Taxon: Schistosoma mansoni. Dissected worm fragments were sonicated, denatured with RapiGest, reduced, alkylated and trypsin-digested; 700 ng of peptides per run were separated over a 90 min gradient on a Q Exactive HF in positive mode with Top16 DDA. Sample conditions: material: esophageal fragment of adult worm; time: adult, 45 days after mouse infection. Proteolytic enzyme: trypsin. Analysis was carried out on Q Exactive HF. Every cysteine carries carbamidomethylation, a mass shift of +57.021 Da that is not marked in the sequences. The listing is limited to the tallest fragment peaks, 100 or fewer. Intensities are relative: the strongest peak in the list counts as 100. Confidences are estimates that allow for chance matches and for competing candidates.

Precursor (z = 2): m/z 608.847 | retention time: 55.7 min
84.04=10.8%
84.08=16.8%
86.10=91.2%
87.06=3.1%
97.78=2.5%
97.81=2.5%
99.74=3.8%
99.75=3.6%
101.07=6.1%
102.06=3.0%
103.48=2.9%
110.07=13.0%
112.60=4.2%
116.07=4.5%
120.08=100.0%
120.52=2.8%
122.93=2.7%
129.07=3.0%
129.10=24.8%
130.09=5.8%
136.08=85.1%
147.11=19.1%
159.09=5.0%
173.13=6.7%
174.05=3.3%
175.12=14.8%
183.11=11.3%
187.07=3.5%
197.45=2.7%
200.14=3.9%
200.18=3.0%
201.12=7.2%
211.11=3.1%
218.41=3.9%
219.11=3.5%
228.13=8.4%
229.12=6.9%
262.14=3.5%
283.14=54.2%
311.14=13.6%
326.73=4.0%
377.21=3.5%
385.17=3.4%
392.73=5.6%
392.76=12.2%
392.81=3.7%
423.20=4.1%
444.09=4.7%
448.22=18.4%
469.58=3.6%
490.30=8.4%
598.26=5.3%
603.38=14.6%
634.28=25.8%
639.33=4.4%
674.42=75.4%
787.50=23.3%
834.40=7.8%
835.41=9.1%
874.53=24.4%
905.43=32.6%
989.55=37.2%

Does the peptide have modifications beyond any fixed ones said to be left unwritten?
No.

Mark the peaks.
{"y1 +R": 175.12, "y3 +TT": 377.21, "y4 +L": 490.30, "y5 +L": 603.38, "y6 +A": 674.42, "y7 +L": 787.50, "y8 +S": 874.53, "y9 +D": 989.55, "b2 +LN": 228.13, "b2-NH3": 211.11, "a2": 200.14, "imm. L/I": 86.10, "imm. N": 87.06}

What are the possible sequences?
- LNDSLALLTTR (confident, 99%)
Probable second peptide in the scan: FYASIGEWDK, charge 2, m/z 608.29; its peaks: y1 147.11, y2 262.14, b2 311.14, y3 448.22, y5 634.28, y7 834.40, y8 905.43